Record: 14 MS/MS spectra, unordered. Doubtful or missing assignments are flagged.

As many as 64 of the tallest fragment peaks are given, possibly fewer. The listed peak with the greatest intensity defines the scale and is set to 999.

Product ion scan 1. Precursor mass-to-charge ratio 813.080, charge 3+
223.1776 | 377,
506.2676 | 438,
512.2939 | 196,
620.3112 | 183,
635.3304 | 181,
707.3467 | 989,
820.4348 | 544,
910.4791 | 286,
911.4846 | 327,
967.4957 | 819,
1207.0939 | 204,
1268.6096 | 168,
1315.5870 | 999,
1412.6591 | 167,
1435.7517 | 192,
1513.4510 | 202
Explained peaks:
y4 506.27
b9²⁺ 512.29
y5 620.31
y6 707.35
y7 820.43
b8 910.48
b8 isotope 911.48
y8 967.50
y11 1315.59
Best hit: EVKPEDLVLVGC[+57.0215]MFLSNPSFR [90%]
Cleavages seen: 8 of 20
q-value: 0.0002
Order not shown by the fragments: E1-V8, G11-M13, P18-R21

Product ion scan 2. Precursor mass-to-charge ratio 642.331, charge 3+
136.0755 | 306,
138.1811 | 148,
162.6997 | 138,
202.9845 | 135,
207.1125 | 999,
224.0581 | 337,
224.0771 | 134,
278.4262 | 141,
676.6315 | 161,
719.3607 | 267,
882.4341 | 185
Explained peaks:
Y immonium 136.08
a2 207.11
b6 719.36
b7 882.43
Best hit: SFIKENYPEATLNDRK [60%] / something unlisted [40%]

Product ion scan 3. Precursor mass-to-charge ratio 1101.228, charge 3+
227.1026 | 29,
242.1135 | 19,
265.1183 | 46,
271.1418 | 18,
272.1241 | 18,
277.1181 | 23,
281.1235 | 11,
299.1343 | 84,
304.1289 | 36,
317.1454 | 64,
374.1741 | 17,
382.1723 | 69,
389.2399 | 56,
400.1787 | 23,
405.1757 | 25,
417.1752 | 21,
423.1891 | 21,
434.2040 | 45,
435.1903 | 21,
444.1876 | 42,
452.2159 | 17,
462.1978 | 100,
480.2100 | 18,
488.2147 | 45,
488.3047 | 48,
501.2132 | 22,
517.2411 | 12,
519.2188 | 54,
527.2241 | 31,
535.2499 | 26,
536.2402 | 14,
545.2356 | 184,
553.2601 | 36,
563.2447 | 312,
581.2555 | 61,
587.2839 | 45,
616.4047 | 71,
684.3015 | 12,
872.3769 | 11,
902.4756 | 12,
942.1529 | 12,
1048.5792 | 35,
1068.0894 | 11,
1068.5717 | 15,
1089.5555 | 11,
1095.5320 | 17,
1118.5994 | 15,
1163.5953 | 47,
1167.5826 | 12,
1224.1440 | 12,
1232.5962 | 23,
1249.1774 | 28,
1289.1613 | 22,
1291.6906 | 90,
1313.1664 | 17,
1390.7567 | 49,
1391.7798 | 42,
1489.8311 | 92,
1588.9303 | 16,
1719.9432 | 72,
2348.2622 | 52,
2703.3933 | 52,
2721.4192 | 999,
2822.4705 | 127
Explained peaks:
internal PE 227.10
internal TY 265.12
internal EF 277.12
b4-H2O 299.13
b4 317.15
internal PEF 374.17
y3 389.24
internal TGTY 423.19
a5 452.22
b5-H2O 462.20
b5 480.21
internal PEFN 488.21
y4 488.30
a6 553.26
b6-H2O 563.24
b6 581.26
internal PEFNV 587.28
y5 616.40
y9 1048.58
y19²⁺ 1068.09
y10 1163.60
y11 1291.69
y12 1390.76
y13 1489.83
y15 1719.94
y21 2348.26
y24-H2O 2703.39
y24 2721.42
y25 2822.47
Best hit: GTGTYTPEFNVNSTIMVVVKDSMVDKVIEK [90%]
Cleavages seen: 14 of 29
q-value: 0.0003
Order not shown by the fragments: G1-T4, P7-F9, N10-V11, N12-I15, M16-V17, S22-D25, I28-K30

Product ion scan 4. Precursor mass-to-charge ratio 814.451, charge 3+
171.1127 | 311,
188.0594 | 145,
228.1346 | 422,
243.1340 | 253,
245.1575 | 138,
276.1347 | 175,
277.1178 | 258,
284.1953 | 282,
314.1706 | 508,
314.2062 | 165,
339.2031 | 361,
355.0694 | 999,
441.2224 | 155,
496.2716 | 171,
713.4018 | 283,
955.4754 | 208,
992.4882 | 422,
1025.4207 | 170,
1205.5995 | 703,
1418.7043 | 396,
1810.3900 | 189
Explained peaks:
b2 171.11
b3 284.20
internal LEA 314.17
internal LLS 314.21
y8 992.49
y10 1205.60
y12 1418.70
Best hit: AVLEALLSIINVNVDMSNLEKR [60%] / something unlisted [40%]

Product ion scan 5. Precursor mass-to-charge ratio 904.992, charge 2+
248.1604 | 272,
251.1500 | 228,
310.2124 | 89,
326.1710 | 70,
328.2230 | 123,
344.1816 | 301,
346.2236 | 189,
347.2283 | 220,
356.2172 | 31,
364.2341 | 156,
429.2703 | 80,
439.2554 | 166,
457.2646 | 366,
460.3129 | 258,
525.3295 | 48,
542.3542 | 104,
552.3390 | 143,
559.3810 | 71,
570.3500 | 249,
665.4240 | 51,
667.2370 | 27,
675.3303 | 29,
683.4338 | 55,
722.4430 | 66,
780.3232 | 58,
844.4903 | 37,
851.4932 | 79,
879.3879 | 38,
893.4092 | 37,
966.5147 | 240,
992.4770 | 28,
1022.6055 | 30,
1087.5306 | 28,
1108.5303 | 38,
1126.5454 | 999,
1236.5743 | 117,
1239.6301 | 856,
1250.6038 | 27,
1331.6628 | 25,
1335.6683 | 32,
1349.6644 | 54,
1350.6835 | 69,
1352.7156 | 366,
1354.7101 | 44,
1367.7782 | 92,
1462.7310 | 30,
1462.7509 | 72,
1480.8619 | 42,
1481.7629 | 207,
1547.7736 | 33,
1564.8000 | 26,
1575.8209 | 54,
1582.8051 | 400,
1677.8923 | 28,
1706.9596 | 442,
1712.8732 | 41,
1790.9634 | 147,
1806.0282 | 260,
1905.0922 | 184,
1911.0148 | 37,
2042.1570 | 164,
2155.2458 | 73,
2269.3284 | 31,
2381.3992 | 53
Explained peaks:
y2 248.16
b3-H2O 310.21
internal LTE-H2O 326.17
b3 328.22
internal LTE 344.18
y3 347.23
internal ELL 356.22
a4 429.27
b4-H2O 439.26
b4 457.26
y4 460.31
y5-NH3 542.35
b5-H2O 552.34
y5 559.38
b5 570.35
b6-H2O 665.42
b6 683.43
y6 722.44
y7 851.49
y8 966.51
b9 1087.53
y9-H2O 1108.53
y9 1126.55
y10 1239.63
b10 1250.60
b11-H2O 1331.66
b11 1349.66
y11 1352.72
b12 1462.75
y12 1481.76
y13-H2O 1564.80
y13 1582.81
Best hit: ILTELLC[+57.0215]DEYVLVTK [99%]
Cleavages seen: 12 of 14
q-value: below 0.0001
Order not shown by the fragments: T14-K15

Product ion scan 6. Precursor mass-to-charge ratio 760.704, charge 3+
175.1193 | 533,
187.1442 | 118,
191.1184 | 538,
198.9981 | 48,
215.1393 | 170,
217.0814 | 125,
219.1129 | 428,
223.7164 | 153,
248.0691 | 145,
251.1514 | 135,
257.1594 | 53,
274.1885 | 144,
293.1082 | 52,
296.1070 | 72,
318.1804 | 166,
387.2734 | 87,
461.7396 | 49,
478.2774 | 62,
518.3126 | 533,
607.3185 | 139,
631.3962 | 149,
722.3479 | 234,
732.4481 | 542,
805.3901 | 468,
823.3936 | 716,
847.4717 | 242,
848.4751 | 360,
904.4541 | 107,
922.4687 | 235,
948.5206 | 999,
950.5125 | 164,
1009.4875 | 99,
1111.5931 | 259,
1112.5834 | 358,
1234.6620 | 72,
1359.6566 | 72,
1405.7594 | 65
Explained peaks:
y1 175.12
internal TI-CO 187.14
internal TI 215.14
internal DT 217.08
internal SC[+57.0215] 248.07
b2 251.15
y2-NH3 257.16
y2 274.19
y3 387.27
b8²⁺ 461.74
b4 478.28
y4 518.31
b5 607.32
y5 631.40
b6 722.35
y6 732.45
b7-H2O 805.39
b7 823.39
y7 847.47
b8-H2O 904.45
b8 922.47
y8 948.52
b9 1009.49
y9 1111.59
Best hit: HINIEDTVSC[+57.0215]YTDTIMLVR [99%]
Cleavages seen: 16 of 18
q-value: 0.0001
Order not shown by the fragments: H1-I2, N3-I4

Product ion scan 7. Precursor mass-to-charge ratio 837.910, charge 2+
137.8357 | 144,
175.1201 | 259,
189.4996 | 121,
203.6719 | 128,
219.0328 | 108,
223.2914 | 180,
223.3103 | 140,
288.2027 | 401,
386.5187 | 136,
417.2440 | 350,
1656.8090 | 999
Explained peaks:
y1 175.12
y2 288.20
y3 417.24
Best hit: QIDEERMQLDELR [90%]
Cleavages seen: 3 of 12
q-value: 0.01
Order not shown by the fragments: Q1-D10

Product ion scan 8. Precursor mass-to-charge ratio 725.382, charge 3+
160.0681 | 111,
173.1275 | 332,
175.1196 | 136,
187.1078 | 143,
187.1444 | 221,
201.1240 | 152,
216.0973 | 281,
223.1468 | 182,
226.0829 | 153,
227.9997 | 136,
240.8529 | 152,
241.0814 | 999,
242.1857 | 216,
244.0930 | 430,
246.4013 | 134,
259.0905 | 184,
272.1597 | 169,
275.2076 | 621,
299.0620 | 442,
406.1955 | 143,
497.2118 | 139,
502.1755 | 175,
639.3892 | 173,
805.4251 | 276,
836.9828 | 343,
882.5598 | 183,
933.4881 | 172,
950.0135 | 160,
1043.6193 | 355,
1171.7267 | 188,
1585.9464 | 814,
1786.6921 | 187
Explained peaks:
internal SL-CO 173.13
internal VS 187.11
internal SL 201.12
internal EN-CO 216.10
internal EN-H2O 226.08
b2-H2O 241.08
internal LK 242.19
internal EN 244.09
b2 259.09
y2 275.21
internal IYE 406.20
b4 502.18
y14²⁺ 836.98
y16-NH3²⁺ 950.01
y8 1043.62
y9 1171.73
y13 1585.95
Best hit: [+42.0106]-SENESDVSLKHIYELLKK [90%]
Cleavages seen: 6 of 17
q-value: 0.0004
Order not shown by the fragments: S1-E2, N3-E4, D6-L9, H11-L16

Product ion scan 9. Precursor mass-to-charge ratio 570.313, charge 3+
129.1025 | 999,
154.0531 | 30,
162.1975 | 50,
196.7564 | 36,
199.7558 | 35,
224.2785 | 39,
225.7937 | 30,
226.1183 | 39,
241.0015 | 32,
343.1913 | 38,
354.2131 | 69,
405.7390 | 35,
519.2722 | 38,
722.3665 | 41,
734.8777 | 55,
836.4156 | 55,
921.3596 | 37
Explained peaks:
y7 722.37
y8 836.42
Best hit: IKPQGVHLNFAQGGSR [60%] / something unlisted [40%]

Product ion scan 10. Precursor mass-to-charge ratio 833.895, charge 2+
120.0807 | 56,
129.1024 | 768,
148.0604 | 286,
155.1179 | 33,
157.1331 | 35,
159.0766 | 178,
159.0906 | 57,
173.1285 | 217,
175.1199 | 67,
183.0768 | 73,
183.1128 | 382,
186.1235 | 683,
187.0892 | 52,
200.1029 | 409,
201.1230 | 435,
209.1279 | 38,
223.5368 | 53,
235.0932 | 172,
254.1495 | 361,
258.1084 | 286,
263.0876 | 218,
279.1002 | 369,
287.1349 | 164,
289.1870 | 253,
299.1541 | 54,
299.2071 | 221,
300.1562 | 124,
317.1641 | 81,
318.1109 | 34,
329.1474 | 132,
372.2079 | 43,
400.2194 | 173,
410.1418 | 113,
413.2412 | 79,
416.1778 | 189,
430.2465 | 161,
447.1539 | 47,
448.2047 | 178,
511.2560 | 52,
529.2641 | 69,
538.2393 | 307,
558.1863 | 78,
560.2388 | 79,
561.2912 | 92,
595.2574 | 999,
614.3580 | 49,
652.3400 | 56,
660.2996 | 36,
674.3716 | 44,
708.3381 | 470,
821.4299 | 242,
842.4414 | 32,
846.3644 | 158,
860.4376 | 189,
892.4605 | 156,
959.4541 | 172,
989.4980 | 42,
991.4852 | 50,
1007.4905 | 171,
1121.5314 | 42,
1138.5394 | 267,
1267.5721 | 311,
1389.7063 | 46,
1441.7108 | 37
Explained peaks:
y1 148.06
internal SA 159.08
a2 173.13
b2-H2O 183.11
internal GK 186.12
internal AQ 200.10
b2 201.12
internal MM-CO 235.09
b3-H2O 254.15
internal QE 258.11
internal MM 263.09
y2 279.10
internal SAQ 287.13
internal LGK 299.21
internal DAL 300.16
internal GKM 317.16
internal MDA 318.11
internal AQE 329.15
b4 400.22
y3 410.14
internal DALL 413.24
internal SAQE 416.18
internal LGKM 430.25
internal EMDA 447.15
internal GKMM 448.20
b5-H2O 511.26
b5 529.26
y4 538.24
y5 595.26
b6 660.30
y6 708.34
y7 821.43
b8 846.36
y8 892.46
b9 959.45
y9 1007.49
y10 1138.54
y11 1267.57
Best hit: LSAQEMDALLGKMME [99%]
Cleavages seen: 12 of 14
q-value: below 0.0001
Order not shown by the fragments: L1-S2, A3-Q4

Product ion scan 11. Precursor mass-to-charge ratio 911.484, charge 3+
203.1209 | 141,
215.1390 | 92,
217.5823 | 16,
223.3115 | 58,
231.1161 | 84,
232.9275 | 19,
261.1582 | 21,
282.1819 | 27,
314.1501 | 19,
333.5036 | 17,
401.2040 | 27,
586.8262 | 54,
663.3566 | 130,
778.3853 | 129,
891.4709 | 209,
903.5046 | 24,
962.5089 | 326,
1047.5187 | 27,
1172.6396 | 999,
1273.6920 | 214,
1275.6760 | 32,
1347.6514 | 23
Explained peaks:
a2 203.12
internal TI 215.14
b2 231.12
internal PLA 282.18
b3-H2O 314.15
internal TIGE 401.20
y10²⁺ 586.83
y5 663.36
y6 778.39
y7 891.47
y8 962.51
b11 1047.52
y10 1172.64
y11 1273.69
Best hit: VMTASGKDVGTIGEITPLAIDNFNLR [90%]
Cleavages seen: 8 of 25
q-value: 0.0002
Order not shown by the fragments: V1-M2, T3-T11, I12-I15, P17-L18, N22-R26

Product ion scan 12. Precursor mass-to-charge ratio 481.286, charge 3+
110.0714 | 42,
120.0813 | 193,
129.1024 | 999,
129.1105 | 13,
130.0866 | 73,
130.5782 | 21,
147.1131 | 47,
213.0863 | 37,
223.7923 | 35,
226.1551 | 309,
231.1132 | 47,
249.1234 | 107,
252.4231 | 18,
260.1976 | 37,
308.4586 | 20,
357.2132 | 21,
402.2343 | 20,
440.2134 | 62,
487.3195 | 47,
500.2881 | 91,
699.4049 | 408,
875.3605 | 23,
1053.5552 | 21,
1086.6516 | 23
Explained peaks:
F immonium 120.08
y1-H2O 129.10
y1-NH3 130.09
y1 147.11
a2 249.12
y2 260.20
y3-NH3 357.21
internal PDIN 440.21
y4 487.32
b4-H2O 500.29
y6 699.40
Best hit: EFKLPKPDINLK [90%]
Cleavages seen: 4 of 11
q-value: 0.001
Order not shown by the fragments: E1-K6, P7-D8, I9-N10

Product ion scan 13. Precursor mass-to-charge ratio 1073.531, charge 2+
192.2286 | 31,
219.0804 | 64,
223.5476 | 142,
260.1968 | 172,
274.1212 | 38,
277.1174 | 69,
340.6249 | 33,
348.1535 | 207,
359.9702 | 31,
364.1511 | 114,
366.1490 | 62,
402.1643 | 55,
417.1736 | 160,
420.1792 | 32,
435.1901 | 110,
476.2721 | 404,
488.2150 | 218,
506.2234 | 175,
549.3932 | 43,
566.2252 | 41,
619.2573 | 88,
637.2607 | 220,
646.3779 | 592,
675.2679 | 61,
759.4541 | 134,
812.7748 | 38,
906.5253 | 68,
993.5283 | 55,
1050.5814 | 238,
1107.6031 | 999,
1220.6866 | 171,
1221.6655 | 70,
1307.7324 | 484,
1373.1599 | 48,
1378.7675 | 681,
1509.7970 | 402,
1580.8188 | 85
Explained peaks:
b2 219.08
y2 260.20
internal AAM 274.12
internal FE 277.12
internal FEA 348.15
internal SFE 364.15
b3 366.15
internal SFEA 435.19
y4 476.27
b5 566.23
b6-H2O 619.26
b6 637.26
y6 646.38
y7 759.45
y8 906.53
y10 1050.58
y11 1107.60
y12 1220.69
y13 1307.73
y14 1378.77
y15 1509.80
y16 1580.82
Best hit: MSFEAAMASLGGSFIGISELK [99%]
Cleavages seen: 14 of 20
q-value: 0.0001
Order not shown by the fragments: M1-S2, E4-A5, G12-S13, G16-I17, S18-E19, L20-K21

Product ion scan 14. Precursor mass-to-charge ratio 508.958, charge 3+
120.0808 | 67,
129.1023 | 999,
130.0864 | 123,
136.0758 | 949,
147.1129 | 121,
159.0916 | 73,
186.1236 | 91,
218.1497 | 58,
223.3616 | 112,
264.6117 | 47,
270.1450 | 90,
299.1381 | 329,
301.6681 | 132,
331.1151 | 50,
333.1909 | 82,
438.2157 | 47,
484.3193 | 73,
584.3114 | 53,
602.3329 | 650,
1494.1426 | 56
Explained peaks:
y1-H2O 129.10
y1-NH3 130.09
Y immonium 136.08
y1 147.11
W immonium 159.09
internal KG 186.12
internal PAT 270.15
a2 299.14
y5²⁺ 301.67
y2 333.19
y5-H2O 584.31
y5 602.33
Best hit: YYKGIGKLPATWK [90%]
Cleavages seen: 3 of 12
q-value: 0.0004
Order not shown by the fragments: Y1-L8, P9-T11

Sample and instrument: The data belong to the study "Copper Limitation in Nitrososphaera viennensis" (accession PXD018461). The analysed material came from Nitrososphaera viennensis EN76. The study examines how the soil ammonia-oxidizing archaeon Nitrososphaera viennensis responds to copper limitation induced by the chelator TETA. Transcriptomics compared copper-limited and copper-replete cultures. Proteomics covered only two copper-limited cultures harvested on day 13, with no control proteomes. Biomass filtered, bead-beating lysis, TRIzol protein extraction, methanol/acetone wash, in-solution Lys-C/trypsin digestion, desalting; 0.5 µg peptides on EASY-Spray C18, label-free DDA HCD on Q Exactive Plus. Digestion protease: trypsin. The peptides were measured on Q Exactive Plus. Fragment peaks have been charge-reduced to 1+ wherever their charge could be determined.